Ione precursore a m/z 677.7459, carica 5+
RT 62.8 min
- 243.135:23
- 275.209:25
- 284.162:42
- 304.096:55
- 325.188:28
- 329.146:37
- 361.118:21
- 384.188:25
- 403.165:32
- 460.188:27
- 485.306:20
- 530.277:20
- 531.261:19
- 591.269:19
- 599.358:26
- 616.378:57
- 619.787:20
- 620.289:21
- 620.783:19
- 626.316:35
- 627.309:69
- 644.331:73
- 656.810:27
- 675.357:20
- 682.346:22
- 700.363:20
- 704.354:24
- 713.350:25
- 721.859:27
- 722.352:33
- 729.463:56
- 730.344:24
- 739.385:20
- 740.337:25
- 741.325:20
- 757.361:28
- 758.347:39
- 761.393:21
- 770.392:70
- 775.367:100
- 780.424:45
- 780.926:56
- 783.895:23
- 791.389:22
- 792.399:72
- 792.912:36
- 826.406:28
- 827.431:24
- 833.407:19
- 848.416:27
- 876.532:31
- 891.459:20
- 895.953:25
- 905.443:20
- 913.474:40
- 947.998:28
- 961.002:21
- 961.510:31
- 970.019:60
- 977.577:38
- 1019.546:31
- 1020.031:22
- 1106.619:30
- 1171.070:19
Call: TSLLDNMIGVGDMVLLEPLNEETFINNLKK with an aluminium ion in place of three protons (+23.958 Da); the site is not settled
Reliability: 90%
Protein match: Unconventional myosin-Ib (MYO1B, O43795)
Position in protein: 8-37
Observed mass: 3383.693 Da
Annotated peaks:
y2 275.209
b3-H2O 284.162
GDM internal 304.096
PLN internal 325.188
GVGD internal 329.146
DNM internal 361.118
VGDM internal 403.165
y4-NH3 485.306
b5 530.277
y5-NH3 599.358
y5 616.378
b6-H2O 626.316
b6-NH3 627.309
b6 644.331
y11^2+ 675.357
y6 729.463
b7-H2O 757.361
b7-NH3 758.347
b7 775.367
y13^2+ 780.424
y13^2+ iso1 780.926
y14-NH3^2+ 848.416
y7 876.532
y15^2+ 913.474
y16-H2O^2+ 961.002
y16-NH3^2+ 961.510
y16^2+ 970.019
y8 977.577
y17^2+ 1019.546
y9 1106.619
y20^2+ 1171.070

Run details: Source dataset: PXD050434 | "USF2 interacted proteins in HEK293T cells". The analysed material came from Homo sapiens. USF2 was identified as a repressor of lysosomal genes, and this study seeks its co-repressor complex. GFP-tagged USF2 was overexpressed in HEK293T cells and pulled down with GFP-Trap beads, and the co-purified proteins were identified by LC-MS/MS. Recorded for this sample: strain: HEK293T; material: cells; genotype: overexpression of GFP-USF2; treatment: GFP-Trap pull-down (bait GFP-USF2); extract: GFP-Trap eluate. Cleaved with trypsin. Mass spectrometer Orbitrap Exploris 240, fragmentation HCD.